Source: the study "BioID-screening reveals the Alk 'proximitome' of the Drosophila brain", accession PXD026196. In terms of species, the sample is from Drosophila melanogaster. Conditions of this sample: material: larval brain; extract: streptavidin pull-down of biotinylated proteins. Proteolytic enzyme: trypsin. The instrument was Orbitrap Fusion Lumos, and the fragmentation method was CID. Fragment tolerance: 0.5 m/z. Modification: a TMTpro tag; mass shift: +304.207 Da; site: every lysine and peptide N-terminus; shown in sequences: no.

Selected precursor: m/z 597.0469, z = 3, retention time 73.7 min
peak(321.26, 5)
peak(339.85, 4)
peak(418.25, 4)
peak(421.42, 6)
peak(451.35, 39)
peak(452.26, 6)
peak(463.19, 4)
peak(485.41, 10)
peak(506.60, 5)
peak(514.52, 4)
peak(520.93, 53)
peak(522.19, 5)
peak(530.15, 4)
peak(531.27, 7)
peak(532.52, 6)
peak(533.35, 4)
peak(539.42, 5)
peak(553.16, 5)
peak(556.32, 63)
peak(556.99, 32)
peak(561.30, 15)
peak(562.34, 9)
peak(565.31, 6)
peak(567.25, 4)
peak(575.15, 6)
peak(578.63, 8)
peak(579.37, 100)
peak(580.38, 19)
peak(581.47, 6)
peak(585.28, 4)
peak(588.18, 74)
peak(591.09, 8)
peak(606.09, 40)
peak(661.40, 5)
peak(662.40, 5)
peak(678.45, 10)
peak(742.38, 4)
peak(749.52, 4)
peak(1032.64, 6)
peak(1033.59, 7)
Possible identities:
1) NLPLVQAAVQK: 99%
Elemental formula: C69[13C]14H143N17[15N]4O21 | Calculated mass: 1788.1118 Da | Precursor error: +3.9 ppm | Bonds covered: 8 of 10 | Neutral mass: 1788.119 Da
Ions assigned: y(3)^2 = 339.85 | b(5)^2 = 421.42 | y(1) = 451.35 | y(1) iso1 = 452.26 | b(6)^2 = 485.41 | b(7)^2 = 520.93 | b(2) = 532.52 | b(8)^2 = 556.32 | y(2)-H2O = 561.30 | y(2) = 579.37 | y(2) iso1 = 580.38 | b(9)^2 = 606.09 | y(3) = 678.45 | b(4) = 742.38 | y(4) = 749.52